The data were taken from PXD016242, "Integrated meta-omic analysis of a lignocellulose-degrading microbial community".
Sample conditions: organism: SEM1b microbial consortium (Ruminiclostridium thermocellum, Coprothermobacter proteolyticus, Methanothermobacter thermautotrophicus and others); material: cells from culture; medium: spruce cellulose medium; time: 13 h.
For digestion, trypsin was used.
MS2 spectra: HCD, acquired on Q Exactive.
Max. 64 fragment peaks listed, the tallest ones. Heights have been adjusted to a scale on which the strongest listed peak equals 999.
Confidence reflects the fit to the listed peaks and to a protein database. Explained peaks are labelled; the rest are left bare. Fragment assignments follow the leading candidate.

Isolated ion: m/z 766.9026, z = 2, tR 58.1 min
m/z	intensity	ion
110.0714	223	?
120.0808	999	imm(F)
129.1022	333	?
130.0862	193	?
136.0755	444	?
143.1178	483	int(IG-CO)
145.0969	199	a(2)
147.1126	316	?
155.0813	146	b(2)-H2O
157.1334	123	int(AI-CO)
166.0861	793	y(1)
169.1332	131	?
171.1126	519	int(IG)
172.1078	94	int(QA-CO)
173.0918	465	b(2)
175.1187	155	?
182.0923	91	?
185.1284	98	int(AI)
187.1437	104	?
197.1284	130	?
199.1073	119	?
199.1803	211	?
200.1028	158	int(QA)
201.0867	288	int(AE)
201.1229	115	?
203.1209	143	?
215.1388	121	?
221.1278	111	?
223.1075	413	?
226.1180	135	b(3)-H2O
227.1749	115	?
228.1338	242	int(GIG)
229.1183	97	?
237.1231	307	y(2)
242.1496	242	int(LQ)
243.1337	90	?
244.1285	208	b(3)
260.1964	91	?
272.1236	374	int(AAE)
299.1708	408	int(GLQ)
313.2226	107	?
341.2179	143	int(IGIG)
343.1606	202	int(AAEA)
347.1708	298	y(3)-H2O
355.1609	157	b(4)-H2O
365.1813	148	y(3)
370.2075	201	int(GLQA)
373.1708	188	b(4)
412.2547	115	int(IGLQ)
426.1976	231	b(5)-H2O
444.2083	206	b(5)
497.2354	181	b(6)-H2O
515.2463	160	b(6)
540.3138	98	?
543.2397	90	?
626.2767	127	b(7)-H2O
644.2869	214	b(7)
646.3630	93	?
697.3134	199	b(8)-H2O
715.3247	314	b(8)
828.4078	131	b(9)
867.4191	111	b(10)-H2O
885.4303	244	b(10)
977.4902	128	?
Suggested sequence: TAAEAAEAIGIGLQAF, probability 99%
Elemental formula: C68H109N17O23; Theoretical neutral mass: 1531.7882 Da; Mass error: +1.6 ppm; Bonds covered: 12 of 15; Protein: GGGtGRT protein (Cthe_1767, A3DGA9); Residues: 73-88; Order not fixed by the main ion series: T1-A2, I11-L13